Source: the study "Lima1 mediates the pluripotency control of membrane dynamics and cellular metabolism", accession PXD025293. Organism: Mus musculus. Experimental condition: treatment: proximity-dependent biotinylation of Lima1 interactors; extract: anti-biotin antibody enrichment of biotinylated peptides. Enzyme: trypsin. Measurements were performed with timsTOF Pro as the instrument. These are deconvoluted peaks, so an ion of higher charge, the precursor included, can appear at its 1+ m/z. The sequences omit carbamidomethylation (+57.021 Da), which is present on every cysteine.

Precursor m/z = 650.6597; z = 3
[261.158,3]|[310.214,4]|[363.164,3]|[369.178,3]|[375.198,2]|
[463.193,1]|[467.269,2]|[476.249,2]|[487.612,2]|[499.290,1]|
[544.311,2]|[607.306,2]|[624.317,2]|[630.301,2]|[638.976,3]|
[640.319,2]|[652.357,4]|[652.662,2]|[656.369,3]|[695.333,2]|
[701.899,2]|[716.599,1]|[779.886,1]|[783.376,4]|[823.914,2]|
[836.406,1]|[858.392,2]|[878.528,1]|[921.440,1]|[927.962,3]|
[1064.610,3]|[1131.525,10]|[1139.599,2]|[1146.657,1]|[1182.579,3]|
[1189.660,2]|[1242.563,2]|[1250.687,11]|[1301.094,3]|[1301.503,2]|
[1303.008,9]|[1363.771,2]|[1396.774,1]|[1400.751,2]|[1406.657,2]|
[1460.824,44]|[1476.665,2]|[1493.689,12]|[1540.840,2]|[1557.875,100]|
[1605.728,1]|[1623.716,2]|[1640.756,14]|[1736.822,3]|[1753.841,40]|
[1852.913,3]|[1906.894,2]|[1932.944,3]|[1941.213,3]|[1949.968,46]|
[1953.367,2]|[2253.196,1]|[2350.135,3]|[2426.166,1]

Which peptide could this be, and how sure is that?
PVLFSFQPNHFFNNNK
ID confidence: 0.99

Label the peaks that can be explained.
y2 261.158
b3 310.214
internal-SFQ 363.164
y3 375.198
b5 544.311
y10++ 630.301
y6 783.376
b14-H2O++ 836.406
y9 1131.525
y10-NH3 1242.563
y11 1406.657
y12-NH3 1476.665
y12 1493.689
y13 1640.756
y14-NH3 1736.822
y14 1753.841
y15 1852.913
precursor 1949.968